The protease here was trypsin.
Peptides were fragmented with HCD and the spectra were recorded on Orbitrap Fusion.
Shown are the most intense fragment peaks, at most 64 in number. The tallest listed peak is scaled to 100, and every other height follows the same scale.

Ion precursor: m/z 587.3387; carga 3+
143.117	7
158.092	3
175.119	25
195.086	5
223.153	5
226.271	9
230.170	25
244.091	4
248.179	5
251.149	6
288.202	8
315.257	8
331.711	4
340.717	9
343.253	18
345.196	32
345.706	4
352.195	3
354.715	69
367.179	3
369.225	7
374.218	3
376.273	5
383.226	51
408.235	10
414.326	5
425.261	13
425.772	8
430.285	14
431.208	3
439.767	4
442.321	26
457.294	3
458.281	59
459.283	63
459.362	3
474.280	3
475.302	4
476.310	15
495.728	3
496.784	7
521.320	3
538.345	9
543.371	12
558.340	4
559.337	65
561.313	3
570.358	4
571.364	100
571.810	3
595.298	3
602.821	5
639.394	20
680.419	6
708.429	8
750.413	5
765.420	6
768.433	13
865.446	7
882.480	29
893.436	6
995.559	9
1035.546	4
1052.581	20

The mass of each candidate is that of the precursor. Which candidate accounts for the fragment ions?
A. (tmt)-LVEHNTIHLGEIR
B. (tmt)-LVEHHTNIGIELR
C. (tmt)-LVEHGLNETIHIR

C, (tmt)-LVEHGLNETIHIR. b and y ions matched to peaks: 8 for A, 8 for B and 18 for C.

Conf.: secure
Peak labels:
- y1-NH3, 158.092
- y1, 175.119
- int(HG), 195.086
- int(IH-CO), 223.153
- cleaved tag, 230.170
- int(NE), 244.091
- int(IH), 251.149
- y2, 288.202
- a1, 315.257
- b1, 343.253
- b4-H2O^2+, 345.706
- int(TIH), 352.195
- b4^2+, 354.715
- b5-H2O^2+, 374.218
- b5^2+, 383.226
- y3-NH3, 408.235
- a2, 414.326
- y3, 425.261
- b6^2+, 439.767
- b2, 442.321
- b7^2+, 496.784
- y4-NH3, 521.320
- y4, 538.345
- a3, 543.371
- b8^2+, 561.313
- b3, 571.364
- y5, 639.394
- b4, 708.429
- y6, 768.433
- y7-NH3, 865.446
- y7, 882.480
- y8, 995.559
- y9-NH3, 1035.546
- y9, 1052.581